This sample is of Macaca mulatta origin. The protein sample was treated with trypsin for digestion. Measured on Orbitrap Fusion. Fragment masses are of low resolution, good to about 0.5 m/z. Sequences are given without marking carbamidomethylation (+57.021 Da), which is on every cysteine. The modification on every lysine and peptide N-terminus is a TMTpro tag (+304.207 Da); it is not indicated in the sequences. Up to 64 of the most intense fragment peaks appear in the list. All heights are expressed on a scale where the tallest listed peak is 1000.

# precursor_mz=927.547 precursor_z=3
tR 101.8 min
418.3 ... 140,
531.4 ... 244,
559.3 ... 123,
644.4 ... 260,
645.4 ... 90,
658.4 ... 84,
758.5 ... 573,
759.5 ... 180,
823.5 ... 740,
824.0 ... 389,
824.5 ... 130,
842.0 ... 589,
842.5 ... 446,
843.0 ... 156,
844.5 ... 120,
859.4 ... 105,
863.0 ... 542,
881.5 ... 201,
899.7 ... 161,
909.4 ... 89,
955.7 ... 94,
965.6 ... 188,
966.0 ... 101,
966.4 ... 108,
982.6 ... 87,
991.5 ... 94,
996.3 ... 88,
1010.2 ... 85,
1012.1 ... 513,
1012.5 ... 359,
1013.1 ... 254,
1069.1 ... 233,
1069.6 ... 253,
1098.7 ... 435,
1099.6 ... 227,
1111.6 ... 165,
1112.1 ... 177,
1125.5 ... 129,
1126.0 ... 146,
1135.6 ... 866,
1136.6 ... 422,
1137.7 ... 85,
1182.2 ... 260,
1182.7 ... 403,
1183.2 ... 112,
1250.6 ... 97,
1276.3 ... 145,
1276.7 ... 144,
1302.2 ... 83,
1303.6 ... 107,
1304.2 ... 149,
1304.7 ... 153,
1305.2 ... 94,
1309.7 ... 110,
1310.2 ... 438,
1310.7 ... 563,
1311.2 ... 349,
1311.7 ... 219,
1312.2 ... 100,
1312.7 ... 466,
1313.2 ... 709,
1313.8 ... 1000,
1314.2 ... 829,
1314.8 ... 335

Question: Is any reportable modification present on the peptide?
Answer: No, none.

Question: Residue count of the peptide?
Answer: 20 amino acid residues.

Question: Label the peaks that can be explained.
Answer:
418.3 → b1
531.4 → b2
559.3 → y5
644.4 → b3
645.4 → b3 isotope
658.4 → y6
758.5 → b4
759.5 → b4 isotope
823.5 → b9++
842.0 → y13++
844.5 → y8
899.7 → y14++
965.6 → b6-H2O
991.5 → y9
1012.1 → y16++
1069.6 → y17++
1098.7 → b7
1099.6 → b7 isotope
1112.1 → b15++
1125.5 → y18++
1135.6 → y11
1136.6 → y11 isotope
1182.2 → y19++
1250.6 → y12
1303.6 → b19++

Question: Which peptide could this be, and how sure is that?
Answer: {"ILLNPQDKDGSFSVVITGLR": 0.99}

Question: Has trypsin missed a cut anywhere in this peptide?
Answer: Count: 1. Location: after K8.